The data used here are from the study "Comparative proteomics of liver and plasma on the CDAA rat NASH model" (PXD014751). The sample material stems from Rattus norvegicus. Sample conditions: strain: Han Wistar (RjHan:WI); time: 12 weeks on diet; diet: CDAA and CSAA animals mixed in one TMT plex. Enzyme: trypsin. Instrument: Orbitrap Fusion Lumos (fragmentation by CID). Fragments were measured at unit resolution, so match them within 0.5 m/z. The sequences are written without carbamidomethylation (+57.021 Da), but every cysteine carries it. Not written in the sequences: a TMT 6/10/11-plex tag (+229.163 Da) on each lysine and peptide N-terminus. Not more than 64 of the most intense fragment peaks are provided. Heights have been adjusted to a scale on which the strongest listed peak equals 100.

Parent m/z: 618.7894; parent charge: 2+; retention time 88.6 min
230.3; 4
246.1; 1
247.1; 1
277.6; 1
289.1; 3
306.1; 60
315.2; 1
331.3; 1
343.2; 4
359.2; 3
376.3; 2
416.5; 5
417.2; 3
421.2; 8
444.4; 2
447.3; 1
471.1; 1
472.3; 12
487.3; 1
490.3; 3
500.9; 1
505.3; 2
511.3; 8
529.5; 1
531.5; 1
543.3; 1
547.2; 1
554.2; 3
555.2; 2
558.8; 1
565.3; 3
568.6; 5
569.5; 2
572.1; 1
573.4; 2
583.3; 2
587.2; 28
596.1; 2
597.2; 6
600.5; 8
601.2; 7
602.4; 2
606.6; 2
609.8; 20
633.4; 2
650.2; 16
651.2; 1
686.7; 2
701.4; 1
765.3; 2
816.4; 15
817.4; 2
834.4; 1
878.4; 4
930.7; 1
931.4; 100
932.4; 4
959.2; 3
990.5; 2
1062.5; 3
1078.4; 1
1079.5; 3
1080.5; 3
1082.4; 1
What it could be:
  EIDNDDMR | 0.99
PTMs: only the fixed ones; Molecular formula: C46[13C]4H82N13[15N]O20S; Error: -1.0 ppm; Backbone bonds with an ion: 6 of 7; Order taken from the database: N4-D5
Peak identities: 289.1 is y2-NH3, 306.1 is y2, 359.2 is b1, 421.2 is y3, 444.4 is a2, 472.3 is b2, 587.2 is b3, 609.8 is precursor-H2O 2+, 650.2 is y5, 651.2 is y5 M+1, 816.4 is b5, 817.4 is b5 M+1, 878.4 is y7, 931.4 is b6, 932.4 is b6 M+1, 1062.5 is b7